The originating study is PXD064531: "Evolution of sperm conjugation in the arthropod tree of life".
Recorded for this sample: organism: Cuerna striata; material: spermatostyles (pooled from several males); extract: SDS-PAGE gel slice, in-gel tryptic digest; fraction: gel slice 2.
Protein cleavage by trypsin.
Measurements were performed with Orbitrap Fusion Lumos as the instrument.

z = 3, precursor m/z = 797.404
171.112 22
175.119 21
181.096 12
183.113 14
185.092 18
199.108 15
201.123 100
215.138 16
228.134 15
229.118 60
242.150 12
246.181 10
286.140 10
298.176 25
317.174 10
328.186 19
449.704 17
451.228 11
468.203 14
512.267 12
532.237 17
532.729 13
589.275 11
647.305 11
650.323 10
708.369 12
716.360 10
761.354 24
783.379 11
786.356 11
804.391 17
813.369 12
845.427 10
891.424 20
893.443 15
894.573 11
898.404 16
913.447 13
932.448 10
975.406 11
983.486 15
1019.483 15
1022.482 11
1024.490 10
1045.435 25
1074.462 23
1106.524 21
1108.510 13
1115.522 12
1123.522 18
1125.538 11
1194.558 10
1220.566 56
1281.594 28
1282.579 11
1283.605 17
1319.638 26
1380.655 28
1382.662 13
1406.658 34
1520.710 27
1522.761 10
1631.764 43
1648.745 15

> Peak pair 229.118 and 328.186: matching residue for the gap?
The gap is 99.068, which matches valine (V), residue mass 99.068.

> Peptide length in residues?
The peptide is 21 residues long.

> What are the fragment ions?
m/z 246.181: y2
m/z 708.369: y5
m/z 845.427: y6
m/z 1019.483: y8
m/z 1106.524: y9
m/z 1220.566: y10
m/z 1319.638: y11
m/z 1406.658: y12
m/z 1520.710: y13
m/z 229.118: b2
m/z 328.186: b3
m/z 512.267: b5-H2O
m/z 201.123: a2

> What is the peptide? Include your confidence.
DIVTTLVQNSVNSSSHFEWVK
How sure: 99%

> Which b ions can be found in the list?
b2 and b3.